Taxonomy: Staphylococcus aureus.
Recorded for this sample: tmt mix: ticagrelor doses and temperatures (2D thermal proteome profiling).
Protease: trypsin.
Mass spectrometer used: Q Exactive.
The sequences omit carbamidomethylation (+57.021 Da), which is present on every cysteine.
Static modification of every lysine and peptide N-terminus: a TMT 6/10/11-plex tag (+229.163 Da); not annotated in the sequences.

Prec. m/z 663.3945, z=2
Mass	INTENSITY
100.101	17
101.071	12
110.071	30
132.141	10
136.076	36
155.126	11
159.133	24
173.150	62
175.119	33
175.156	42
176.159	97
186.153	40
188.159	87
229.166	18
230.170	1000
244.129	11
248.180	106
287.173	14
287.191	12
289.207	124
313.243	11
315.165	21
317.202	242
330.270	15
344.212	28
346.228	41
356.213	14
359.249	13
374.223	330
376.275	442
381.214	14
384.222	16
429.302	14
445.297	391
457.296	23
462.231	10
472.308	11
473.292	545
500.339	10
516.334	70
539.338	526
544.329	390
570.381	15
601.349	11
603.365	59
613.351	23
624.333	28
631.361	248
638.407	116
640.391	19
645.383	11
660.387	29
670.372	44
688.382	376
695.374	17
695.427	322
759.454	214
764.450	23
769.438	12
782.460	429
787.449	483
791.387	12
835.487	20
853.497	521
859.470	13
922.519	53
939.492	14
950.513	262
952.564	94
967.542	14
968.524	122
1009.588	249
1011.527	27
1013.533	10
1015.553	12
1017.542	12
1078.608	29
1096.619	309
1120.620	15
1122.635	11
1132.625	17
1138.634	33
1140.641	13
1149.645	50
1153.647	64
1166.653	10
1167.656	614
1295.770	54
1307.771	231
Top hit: SGVASGVYK
Estimated confidence: 99%
Formula: C54[13C]8H102N12[15N]2O17 | Theoretical neutral mass: 1324.7756 Da | Mass error: -0.9 ppm | Backbone bonds with an ion: 8 of 8 | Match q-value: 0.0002 | Residues whose order the peaks leave open: none
Ion assignments: 376.275 (y1 +K), 539.338 (y2 +Y), 638.407 (y3 +V), 695.427 (y4 +G), 782.460 (y5 +S), 853.497 (y6 +A), 952.564 (y7 +V), 1009.588 (y8 +G), 317.202 (b1 +S), 374.223 (b2 +G), 473.292 (b3 +V), 544.329 (b4 +A), 631.361 (b5 +S), 688.382 (b6 +G), 787.449 (b7 +V), 950.513 (b8 +Y), 359.249 (y1-NH3), 764.450 (y5-H2O), 835.487 (y6-H2O), 356.213 (b2-H2O), 613.351 (b5-H2O), 670.372 (b6-H2O), 769.438 (b7-H2O), 289.207 (a1), 346.228 (a2), 445.297 (a3), 516.334 (a4), 603.365 (a5), 660.387 (a6), 759.454 (a7), 922.519 (a8), 244.129 (internal SGV), 315.165 (internal GVAS), 136.076 (imm Y), 230.170 (intact tag)